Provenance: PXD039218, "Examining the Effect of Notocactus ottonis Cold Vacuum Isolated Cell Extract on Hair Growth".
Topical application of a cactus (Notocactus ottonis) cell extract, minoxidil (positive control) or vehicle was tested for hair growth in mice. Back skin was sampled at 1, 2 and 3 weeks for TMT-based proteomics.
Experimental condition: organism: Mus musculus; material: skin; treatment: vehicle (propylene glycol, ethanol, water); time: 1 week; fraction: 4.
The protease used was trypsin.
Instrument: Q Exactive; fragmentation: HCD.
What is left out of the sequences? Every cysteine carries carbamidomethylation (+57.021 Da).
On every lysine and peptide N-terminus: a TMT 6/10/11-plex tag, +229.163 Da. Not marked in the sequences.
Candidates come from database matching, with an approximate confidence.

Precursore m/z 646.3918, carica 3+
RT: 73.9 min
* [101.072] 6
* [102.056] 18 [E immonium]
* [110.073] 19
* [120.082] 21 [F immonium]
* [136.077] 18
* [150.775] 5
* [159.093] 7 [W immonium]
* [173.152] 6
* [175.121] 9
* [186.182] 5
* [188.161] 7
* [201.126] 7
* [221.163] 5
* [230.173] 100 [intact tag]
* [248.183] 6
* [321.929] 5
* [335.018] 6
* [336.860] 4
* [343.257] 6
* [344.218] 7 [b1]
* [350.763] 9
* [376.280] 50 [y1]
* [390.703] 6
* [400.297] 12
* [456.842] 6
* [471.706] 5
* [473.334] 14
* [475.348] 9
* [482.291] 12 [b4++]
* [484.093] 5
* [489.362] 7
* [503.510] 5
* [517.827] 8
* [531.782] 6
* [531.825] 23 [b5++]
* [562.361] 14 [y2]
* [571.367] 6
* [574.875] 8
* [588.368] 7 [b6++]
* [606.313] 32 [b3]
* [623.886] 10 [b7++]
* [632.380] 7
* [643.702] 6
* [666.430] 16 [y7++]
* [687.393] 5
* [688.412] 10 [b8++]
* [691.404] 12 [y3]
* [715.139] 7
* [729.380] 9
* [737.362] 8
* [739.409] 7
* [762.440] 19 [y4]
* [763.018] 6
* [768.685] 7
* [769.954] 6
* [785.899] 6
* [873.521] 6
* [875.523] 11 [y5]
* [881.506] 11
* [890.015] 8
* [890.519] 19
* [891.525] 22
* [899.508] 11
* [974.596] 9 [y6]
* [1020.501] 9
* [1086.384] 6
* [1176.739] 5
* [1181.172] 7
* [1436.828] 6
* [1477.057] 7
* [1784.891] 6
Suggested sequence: NFDKVLAEWK
Assignment confidence: 0.99
PTMs: only the fixed ones
Molecular formula: C83[13C]12H148N17[15N]3O22
Theoretical neutral mass: 1936.1391 Da
Precursor mass error: +7.5 ppm
Matched intensity: 48%
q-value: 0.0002
Residues whose order the peaks leave open: F2-D3